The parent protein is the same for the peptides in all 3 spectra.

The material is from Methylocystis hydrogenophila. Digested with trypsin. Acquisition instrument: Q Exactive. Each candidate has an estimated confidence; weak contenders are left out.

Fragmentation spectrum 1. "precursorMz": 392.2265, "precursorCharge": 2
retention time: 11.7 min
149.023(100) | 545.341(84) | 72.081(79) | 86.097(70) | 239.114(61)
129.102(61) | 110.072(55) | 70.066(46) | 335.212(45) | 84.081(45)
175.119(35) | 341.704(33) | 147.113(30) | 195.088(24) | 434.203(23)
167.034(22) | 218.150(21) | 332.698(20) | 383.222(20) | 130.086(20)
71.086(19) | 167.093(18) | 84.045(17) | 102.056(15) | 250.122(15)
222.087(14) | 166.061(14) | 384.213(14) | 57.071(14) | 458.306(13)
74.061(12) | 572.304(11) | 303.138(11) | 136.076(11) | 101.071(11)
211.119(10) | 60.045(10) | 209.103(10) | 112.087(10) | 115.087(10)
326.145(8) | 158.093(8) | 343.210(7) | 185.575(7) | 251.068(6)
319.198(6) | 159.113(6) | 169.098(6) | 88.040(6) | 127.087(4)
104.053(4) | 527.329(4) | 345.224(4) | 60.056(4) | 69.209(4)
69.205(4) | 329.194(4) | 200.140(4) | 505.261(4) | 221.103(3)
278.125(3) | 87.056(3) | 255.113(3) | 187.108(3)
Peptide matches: {"THSIVAR": "98%"}
Matched peaks: 60.05 imm. S, 72.08 imm. V, 74.06 a1, 86.10 imm. L/I, 110.07 imm. H, 112.09 imm. R-NH3, 158.09 y1-NH3, 175.12 y1, 211.12 a2, 221.10 b2-H2O, 239.11 b2, 326.15 b3, 332.70 y6-H2O++, 341.70 y6++, 345.22 y3, 383.22 p-H2O++, 458.31 y4, 527.33 y5-H2O, 545.34 y5

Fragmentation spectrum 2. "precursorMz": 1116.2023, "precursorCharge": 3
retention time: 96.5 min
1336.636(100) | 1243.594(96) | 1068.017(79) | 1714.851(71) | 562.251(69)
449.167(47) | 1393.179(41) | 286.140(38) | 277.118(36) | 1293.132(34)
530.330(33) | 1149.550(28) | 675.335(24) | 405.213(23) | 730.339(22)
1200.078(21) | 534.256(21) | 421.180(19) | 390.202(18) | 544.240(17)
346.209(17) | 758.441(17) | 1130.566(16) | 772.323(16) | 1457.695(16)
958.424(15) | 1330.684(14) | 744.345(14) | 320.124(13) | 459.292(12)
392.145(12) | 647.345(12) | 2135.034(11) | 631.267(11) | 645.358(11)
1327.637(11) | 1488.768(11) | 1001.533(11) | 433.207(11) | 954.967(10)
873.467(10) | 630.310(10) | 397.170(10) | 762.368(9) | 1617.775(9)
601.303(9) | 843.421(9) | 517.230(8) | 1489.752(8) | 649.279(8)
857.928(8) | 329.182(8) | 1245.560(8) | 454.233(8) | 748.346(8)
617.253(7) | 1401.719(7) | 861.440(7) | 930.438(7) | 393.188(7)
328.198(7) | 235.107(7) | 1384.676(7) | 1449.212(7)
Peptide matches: {"IGDFEISVSTYPEGHPESASIEQDLDALQAK": "99%"}
Matched peaks: 277.12 int(FE), 286.14 b3, 320.12 int(GDF), 328.20 y3-H2O, 329.18 y3-NH3, 346.21 y3, 390.20 int(FEI), 392.15 int(DFE), 405.21 a4, 421.18 int(PEGH), 433.21 b4, 449.17 int(GDFE), 459.29 y4, 530.33 y5, 534.26 a5, 544.24 b5-H2O, 562.25 b5, 645.36 y6, 675.34 b6, 758.44 y7, 762.37 b7, 843.42 b8-H2O, 857.93 y16++, 861.44 b8, 873.47 y8, 954.97 y18++, 1001.53 y9, 1068.02 y20++, 1130.57 y10, 1149.55 y21++, 1200.08 y22++, 1243.59 y23++, 1293.13 y24++, 1327.64 y25-H2O++, 1330.68 y12, 1336.64 y25++, 1393.18 y26++, 1401.72 y13, 1457.70 y27++, 1488.77 y14, 1714.85 y16, 2135.03 y20

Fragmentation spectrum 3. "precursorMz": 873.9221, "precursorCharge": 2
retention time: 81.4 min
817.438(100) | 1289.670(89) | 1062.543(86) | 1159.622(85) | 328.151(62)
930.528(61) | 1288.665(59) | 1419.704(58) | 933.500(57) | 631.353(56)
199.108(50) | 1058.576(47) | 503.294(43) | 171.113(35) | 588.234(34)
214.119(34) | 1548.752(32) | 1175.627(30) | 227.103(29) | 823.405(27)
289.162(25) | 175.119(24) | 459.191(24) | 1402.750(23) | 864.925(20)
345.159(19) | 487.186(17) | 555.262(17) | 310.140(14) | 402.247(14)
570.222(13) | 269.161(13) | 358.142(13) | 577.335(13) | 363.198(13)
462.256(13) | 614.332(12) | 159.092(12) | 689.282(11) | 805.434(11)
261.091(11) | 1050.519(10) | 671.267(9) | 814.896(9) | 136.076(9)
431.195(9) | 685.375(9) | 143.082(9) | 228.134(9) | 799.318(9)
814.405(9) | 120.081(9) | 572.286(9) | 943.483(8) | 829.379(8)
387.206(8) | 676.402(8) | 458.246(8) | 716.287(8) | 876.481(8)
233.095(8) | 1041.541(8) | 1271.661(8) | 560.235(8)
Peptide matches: {"TPEMETQLWQTINR": "90%"}
Matched peaks: 159.09 imm. W, 171.11 a2, 175.12 y1, 199.11 b2, 227.10 int(PE), 228.13 int(IN), 233.10 int(EM-CO), 261.09 int(EM), 289.16 y2, 310.14 b3-H2O, 328.15 b3, 358.14 int(PEM), 402.25 y3, 431.20 a4, 459.19 b4, 487.19 int(PEME), 503.29 y4, 560.24 a5, 570.22 b5-H2O, 588.23 b5, 614.33 y5-NH3, 631.35 y5, 671.27 b6-H2O, 689.28 b6, 814.41 y13-H2O++, 814.90 y13-NH3++, 817.44 y6, 823.41 y13++, 864.93 p-H2O++, 1041.54 y8-NH3, 1058.58 y8, 1159.62 y9, 1288.67 y10, 1419.70 y11, 1548.75 y12
Likely also present: AAAMLNIEGAEVTITSR, 2+, precursor 873.96. Ions: 143.08 b2, 214.12 b3, 345.16 b4, 363.20 y3, 458.25 b5, 572.29 b6, 577.34 y5, 676.40 y6, 685.38 b7, 876.48 y8, 933.50 y9, 1062.54 y10, 1175.63 y11, 1289.67 y12, 1402.75 y13

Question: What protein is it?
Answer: Methylenetetrahydrofolate reductase (metF, A0ABX6ELJ8, Methylocystis rosea).

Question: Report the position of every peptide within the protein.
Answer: TPEMETQLWQTINR (25-38), THSIVAR (61-67), IGDFEISVSTYPEGHPESASIEQDLDALQAK (140-170).

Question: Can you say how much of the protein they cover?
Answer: 17% (52 of 299 residues).